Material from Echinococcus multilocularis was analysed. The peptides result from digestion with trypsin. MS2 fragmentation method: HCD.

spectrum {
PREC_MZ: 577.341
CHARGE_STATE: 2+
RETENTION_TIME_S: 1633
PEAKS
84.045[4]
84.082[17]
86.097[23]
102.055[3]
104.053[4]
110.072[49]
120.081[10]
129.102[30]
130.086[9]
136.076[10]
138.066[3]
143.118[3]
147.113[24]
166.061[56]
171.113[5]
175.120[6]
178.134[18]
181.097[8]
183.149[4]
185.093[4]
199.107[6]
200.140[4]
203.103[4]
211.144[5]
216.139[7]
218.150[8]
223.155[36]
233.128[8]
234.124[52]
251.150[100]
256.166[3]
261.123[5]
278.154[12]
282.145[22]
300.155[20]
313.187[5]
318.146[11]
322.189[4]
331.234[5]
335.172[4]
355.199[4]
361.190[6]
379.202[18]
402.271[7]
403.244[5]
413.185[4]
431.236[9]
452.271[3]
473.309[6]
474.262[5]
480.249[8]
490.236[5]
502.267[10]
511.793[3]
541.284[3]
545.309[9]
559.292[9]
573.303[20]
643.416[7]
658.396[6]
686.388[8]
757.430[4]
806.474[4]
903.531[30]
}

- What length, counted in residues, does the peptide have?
  11 residues in total.

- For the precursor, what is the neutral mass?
  Applying (m/z − 1.00728) × 2 yields 1152.667 Da.

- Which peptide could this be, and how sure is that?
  {"LHPYGLAALAK": "99%"}

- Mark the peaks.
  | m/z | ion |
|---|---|
| 147.11 | y1+ |
| 218.15 | y2+ |
| 331.23 | y3+ |
| 402.27 | y4+ |
| 473.31 | y5+ |
| 643.42 | y7+ |
| 806.47 | y8+ |
| 903.53 | y9+ |
| 452.27 | y9++ |
| 251.15 | b2+ |
| 129.10 | y1-H2O+ |
| 130.09 | y1-NH3+ |
| 200.14 | y2-H2O+ |
| 223.16 | a2+ |
| 256.17 | int LAA |
| 313.19 | int GLAA |
| 318.15 | int PYG |
| 502.27 | int PYGLA |
| 573.30 | int PYGLAA |
| 84.08 | imm. K-NH3 |
| 86.10 | imm. L/I |
| 110.07 | imm. H |
| 136.08 | imm. Y |